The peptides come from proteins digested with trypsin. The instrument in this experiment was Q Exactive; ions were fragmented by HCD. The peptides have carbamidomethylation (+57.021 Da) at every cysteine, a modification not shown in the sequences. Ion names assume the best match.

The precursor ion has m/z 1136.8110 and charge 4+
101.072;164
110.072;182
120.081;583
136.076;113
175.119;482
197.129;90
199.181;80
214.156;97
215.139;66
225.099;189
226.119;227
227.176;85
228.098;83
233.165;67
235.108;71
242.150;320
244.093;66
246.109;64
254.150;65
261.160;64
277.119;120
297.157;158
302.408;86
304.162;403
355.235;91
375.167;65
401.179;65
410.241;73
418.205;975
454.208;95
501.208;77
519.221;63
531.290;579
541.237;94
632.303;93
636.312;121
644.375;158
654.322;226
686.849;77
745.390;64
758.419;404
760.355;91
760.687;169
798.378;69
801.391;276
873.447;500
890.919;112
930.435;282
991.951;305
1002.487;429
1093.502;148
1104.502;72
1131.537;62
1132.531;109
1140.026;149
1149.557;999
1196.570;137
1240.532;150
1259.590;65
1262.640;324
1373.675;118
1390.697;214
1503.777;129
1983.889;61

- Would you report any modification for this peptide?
  Yes, it has oxidation on M10 and a diglycine remnant of ubiquitin on K11.

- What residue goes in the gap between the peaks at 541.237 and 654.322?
  A difference of 113.085 is observed; it matches leucine or isoleucine (L/I), residue mass 113.084.

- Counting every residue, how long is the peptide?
  Peptide length = 39 residues.

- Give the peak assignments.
  immonium Q (101.072) | immonium H (110.072) | immonium F (120.081) | immonium Y (136.076) | y1 (175.119) | TL-18 internal (197.129) | LL-28 internal (199.181) | IQ-28 internal (214.156) | TL internal (215.139) | b2 (225.099) | PQ internal (226.119) | LL internal (227.176) | SGT-18 internal (228.098) | LF-28 internal (233.165) | SF internal (235.108) | IQ internal (242.150) | NE internal (244.093) | SGT internal (246.109) | LF internal (261.160) | FE internal (277.119) | PQA internal (297.157) | y2 (304.162) | LLQ internal (355.235) | y3-17 (401.179) | PQAL internal (410.241) | y3 (418.205) | b4 (454.208) | y4 (531.290) | b5 (541.237) | b6-18 (636.312) | y5 (644.375) | b6 (654.322) | y11-18^2 (686.849) | y6 (758.419) | b19^3 (760.355) | b19^3 M+1 (760.687) | b7 (801.391) | y7 (873.447) | b14^2 (890.919) | b8 (930.435) | b16^2 (991.951) | y8 (1002.487) | b9 (1093.502) | b18^2 (1104.502) | y9-18 (1131.537) | b19^2 (1140.026) | y9 (1149.557) | b20^2 (1196.570) | b10 (1240.532) | b22-18^2 (1259.590) | y10 (1262.640) | y11-17 (1373.675) | y11 (1390.697) | y12 (1503.777)

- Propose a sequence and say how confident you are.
  HSTQSLFEYM(+15.99)K(+114.04)GIQSDPQALGSFSGTLLQIFEDNLLNER 99%

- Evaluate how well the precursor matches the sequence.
  Since the calculated m/z is 1136.8064, the error works out to +4.0 ppm.

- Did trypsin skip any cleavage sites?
  It has none.

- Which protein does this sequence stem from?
  Tubulin-specific chaperone D (TBCD, Q9BTW9), residues 1000 to 1038.

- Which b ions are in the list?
  b2, b4, b5, b6, b7, b8, b9, b10, b14, b16, b18, b19 and b20.